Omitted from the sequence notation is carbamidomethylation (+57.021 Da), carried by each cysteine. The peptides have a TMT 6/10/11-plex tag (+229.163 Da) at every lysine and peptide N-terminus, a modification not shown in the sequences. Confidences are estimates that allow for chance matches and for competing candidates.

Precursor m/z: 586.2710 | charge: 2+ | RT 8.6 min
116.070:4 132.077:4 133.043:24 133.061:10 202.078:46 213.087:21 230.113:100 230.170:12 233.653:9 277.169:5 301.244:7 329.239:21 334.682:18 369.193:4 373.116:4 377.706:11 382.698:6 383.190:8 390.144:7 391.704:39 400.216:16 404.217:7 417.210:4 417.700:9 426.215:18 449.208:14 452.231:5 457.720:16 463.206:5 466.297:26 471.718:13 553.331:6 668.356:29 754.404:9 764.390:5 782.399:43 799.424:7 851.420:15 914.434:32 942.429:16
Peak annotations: y1 = 133.061, y2 = 230.113, y3 = 390.144, b1 = 329.239, b2 = 466.297, b3 = 553.331, b4 = 668.356, b4(2+) = 334.682, b5 = 782.399, b5(2+) = 391.704, b6 = 942.429, b6(2+) = 471.718, y2-NH3 = 213.087, y3-NH3 = 373.116, b5-H2O = 764.390, b5-H2O(2+) = 382.698, b5-NH3(2+) = 383.190, b6-NH3(2+) = 463.206, a1 = 301.244, a5 = 754.404, a6 = 914.434, Imm-C(cam) = 133.043, intact tag = 230.170
Top hit: VHSDNCPN (prob. 99%)
Mass error: -1.4 ppm; Matched intensity: 70%; Backbone bonds with an ion: 7 of 7; Precursor neutral mass: 1170.527 Da; Order not fixed by the main ion series: none

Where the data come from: The sample material stems from Chryseobacterium sp. P567. Digestion of the proteins employed trypsin. Instrument: Orbitrap Exploris 480; fragmentation: HCD.